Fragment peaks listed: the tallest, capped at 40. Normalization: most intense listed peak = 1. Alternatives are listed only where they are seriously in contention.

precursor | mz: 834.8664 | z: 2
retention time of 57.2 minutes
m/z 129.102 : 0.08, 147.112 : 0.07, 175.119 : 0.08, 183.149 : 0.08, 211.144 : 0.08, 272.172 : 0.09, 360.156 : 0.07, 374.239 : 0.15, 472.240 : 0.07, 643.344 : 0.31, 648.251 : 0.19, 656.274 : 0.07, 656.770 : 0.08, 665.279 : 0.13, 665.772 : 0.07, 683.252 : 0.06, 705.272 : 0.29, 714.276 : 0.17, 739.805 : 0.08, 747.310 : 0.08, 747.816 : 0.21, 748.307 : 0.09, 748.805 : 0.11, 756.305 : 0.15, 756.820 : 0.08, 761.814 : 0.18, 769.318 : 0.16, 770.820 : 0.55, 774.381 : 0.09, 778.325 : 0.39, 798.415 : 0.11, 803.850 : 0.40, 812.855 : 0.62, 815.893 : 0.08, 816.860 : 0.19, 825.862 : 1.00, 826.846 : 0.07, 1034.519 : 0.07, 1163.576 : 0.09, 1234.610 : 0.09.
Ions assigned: y1 +K 147.11; y3 +NL 374.24; y6 +PGD 643.34; y7 +M 774.38; y12 2+ 665.28; y14 2+ +PE 778.33; b2 +LP 211.14; y1-H2O 129.10; y4-NH3 472.24; y12-H2O 2+ 656.27; y12-NH3 2+ 656.77; y14-H2O 2+ 769.32; a2 183.15; precursor-H2O 2+ 825.86
Possible peptides:
#1 LPEGTEMVMPGDNLK with a calcium ion in place of two protons (+37.947 Da) (unlocalised)	90%
Protein match: Elongation factor Tu (tuf1, A1B002); Observed mass: 1667.718 Da

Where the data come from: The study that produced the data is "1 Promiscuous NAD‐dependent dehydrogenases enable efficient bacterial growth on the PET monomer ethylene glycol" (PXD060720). The sample was prepared from Paracoccus denitrificans SD1. Sample conditions: material: cells. The protease here was trypsin. For these measurements the instrument was Orbitrap Exploris 480 and fragmentation was done by HCD.